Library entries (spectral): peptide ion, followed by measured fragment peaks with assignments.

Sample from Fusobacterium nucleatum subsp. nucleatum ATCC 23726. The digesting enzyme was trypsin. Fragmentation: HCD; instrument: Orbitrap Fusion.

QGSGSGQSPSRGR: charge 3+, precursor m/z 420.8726
120.081 = 0.170
127.676 = 0.138
129.102 = 0.388
140.082 = 0.282
141.066 = 0.138
145.061 = 0.234 (internal-GS)
149.022 = 0.322
165.713 = 0.130
168.078 = 0.173 (b2-H2O)
169.061 = 0.347 (b2-NH3)
173.453 = 1.000
175.119 = 0.190 (y1)
186.090 = 0.122 (b2)
232.140 = 0.444 (y2)
283.035 = 0.178
286.672 = 0.145 (y5^2)
303.178 = 0.414
325.054 = 0.161
330.186 = 0.338 (y6^2)
402.203 = 0.207
414.870 = 0.637 (prec-H2O^3)
422.727 = 0.683 (y8^2)
423.222 = 0.365
457.744 = 0.172
458.240 = 0.178 (y4-NH3)
466.243 = 0.527 (y9^2)
494.754 = 0.514 (y10^2)
538.267 = 0.543 (y11^2)
538.762 = 0.261
555.301 = 0.391 (y5-NH3)
567.283 = 0.159
642.337 = 0.239 (y6-NH3)
Match probability: 0.99

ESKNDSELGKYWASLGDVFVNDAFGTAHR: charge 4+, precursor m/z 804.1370
159.093 = 0.081 (W immonium)
173.433 = 0.682
173.470 = 0.189
175.119 = 0.184 (y1)
186.122 = 0.107 (internal-GK)
219.150 = 0.100 (internal-VF-CO)
230.078 = 0.107 (internal-ND)
247.146 = 0.076 (internal-VF)
373.178 = 0.082
383.215 = 0.093 (y3)
459.221 = 0.074 (b4)
484.260 = 0.130 (y4)
541.285 = 0.629 (y5)
575.254 = 0.086
617.285 = 0.099 (b11-H2O^2)
630.297 = 0.070
688.353 = 0.652 (y6)
690.347 = 0.071
759.390 = 0.479 (y7)
776.371 = 0.085
789.379 = 0.080
790.351 = 0.101
798.396 = 0.077
874.425 = 0.355 (y8)
903.421 = 0.088
931.925 = 0.184 (b17-H2O^2)
932.438 = 0.221
940.939 = 0.349 (b17^2)
941.443 = 0.440 (b17^2 M+1)
971.440 = 0.148 (y9-NH3)
972.423 = 0.078
976.977 = 0.101
981.966 = 0.104 (y18^2)
988.463 = 1.000 (y9)
990.987 = 0.146
1064.005 = 0.088 (b19^2)
1070.522 = 0.102 (b10-H2O)
1071.532 = 0.113 (b10-H2O M+1)
1087.528 = 0.284 (y10)
1234.585 = 0.241 (y11)
Match probability: 0.99